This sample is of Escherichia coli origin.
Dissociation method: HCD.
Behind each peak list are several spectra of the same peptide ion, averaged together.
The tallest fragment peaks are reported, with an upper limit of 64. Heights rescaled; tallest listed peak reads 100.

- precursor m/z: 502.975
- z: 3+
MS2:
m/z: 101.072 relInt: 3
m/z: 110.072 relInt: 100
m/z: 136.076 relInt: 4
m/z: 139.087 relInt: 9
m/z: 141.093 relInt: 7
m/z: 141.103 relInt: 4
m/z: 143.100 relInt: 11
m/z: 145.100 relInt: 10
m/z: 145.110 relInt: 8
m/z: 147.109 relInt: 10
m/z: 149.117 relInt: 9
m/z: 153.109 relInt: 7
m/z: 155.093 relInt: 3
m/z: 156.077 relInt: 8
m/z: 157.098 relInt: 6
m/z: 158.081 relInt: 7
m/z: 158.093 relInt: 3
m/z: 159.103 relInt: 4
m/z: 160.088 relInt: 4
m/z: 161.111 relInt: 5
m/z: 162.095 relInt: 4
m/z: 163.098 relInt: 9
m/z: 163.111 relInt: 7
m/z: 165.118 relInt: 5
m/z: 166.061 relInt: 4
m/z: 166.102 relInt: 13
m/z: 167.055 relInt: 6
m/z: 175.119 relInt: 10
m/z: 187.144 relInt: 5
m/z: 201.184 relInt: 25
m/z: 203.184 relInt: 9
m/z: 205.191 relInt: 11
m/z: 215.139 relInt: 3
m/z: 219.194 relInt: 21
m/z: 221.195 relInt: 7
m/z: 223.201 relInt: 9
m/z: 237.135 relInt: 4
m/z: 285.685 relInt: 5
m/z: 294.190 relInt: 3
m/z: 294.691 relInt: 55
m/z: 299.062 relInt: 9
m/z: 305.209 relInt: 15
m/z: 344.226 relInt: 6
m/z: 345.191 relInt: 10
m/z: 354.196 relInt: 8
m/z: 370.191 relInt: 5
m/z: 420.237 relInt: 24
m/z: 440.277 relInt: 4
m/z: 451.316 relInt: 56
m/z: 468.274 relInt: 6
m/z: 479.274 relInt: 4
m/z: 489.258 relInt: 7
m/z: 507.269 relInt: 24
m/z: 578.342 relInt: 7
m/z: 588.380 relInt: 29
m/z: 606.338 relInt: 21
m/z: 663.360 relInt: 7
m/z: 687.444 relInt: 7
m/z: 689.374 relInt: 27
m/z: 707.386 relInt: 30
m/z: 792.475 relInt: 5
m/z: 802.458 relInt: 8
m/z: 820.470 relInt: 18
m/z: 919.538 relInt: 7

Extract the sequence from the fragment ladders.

The precursor has m/z 502.975 and charge 3+, which gives a neutral mass of 1505.903 Da.

y series, C-terminal residue first, counted from water plus a proton (19.018):
y1 451.316: +432.298 = K(+304.21)
y2 588.380: +137.064 = H
y3 687.444: +99.064 = V
Intact peptide (MH+) less the final y ion: 819.47 = a gap, left open

b-ion ladder, read starting at the N-terminus, from a single proton (1.007):
b1 420.237: +419.230 = D with the terminal +304.21
b2 507.269: +87.032 = S
b3 606.338: +99.069 = V
b4 707.386: +101.048 = T
b5 820.470: +113.084 = L/I
b6 919.538: +99.068 = V
What is left from the last b ion to MH+ less water: 569.36 = possibly H + K(+304.21)

The matched sequence, [iTRAQ8plex]-DSVTLVHK[iTRAQ8plex], has a theoretical mass of 1505.903 Da. Telling L from I takes more than these masses.

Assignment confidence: very high
Fragment annotation:
ion	m/z
imm H	110.072
internal TL-CO	187.144
internal TL	215.139
internal VH	237.135
y2^2	294.691
tag ion	305.209
y3^2	344.226
b1	420.237
y1	451.316
a2	479.274
b2-H2O	489.258
b2	507.269
a3	578.342
y2	588.380
b3	606.338
y3	687.444
b4-H2O	689.374
b4	707.386
a5	792.475
b5-H2O	802.458
b5	820.470
b6	919.538